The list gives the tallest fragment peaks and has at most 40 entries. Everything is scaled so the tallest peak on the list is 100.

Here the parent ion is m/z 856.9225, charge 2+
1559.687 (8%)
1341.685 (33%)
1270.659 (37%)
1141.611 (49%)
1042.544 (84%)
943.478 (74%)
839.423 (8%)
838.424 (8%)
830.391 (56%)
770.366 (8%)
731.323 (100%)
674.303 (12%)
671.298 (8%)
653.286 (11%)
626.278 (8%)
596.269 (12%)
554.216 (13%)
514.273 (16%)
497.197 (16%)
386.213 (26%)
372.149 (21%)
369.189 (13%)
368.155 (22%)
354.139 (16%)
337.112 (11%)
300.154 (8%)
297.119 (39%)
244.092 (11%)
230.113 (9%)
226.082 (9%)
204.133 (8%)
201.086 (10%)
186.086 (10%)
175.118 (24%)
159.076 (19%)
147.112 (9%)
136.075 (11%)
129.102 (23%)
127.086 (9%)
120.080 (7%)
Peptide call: E(+57.02)GQAEVVLVGC(+57.02)GAPNR
Confidence in the match: 0.45
Lower-ranked matches: (+57.02)-EGQAEVVLVGC(+57.02)GAPNR 0.25
The fragments leave the site open.
Labelled peaks for the first candidate:
1559.687 (8%) "none"
1341.685 (33%) "y13"
1270.659 (37%) "y12"
1141.611 (49%) "y11"
1042.544 (84%) "y10"
943.478 (74%) "y9"
839.423 (8%) "none"
838.424 (8%) "none"
830.391 (56%) "y8"
770.366 (8%) "b7"
731.323 (100%) "y7"
674.303 (12%) "y6"
671.298 (8%) "b6"
653.286 (11%) "b6-H2O"
626.278 (8%) "none"
596.269 (12%) "none"
554.216 (13%) "b5-H2O"
514.273 (16%) "y5"
497.197 (16%) "none"
386.213 (26%) "y3"
372.149 (21%) "b3"
369.189 (13%) "y3-NH3"
368.155 (22%) "none"
354.139 (16%) "b3-H2O"
337.112 (11%) "none"
300.154 (8%) "int(AEV)"
297.119 (39%) "none"
244.092 (11%) "b2"
230.113 (9%) "none"
226.082 (9%) "b2-H2O"
204.133 (8%) "none"
201.086 (10%) "int(AE)"
186.086 (10%) "int(GQ)"
175.118 (24%) "y1"
159.076 (19%) "a1"
147.112 (9%) "none"
136.075 (11%) "none"
129.102 (23%) "none"
127.086 (9%) "none"
120.080 (7%) "none"

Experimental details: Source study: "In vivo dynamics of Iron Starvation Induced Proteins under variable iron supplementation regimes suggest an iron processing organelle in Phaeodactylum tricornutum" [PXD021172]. Species sampled: Phaeodactylum tricornutum. Conditions of this sample: material: cells. Proteins were digested with trypsin. The mass spectrometer used for acquisition was Q Exactive Plus.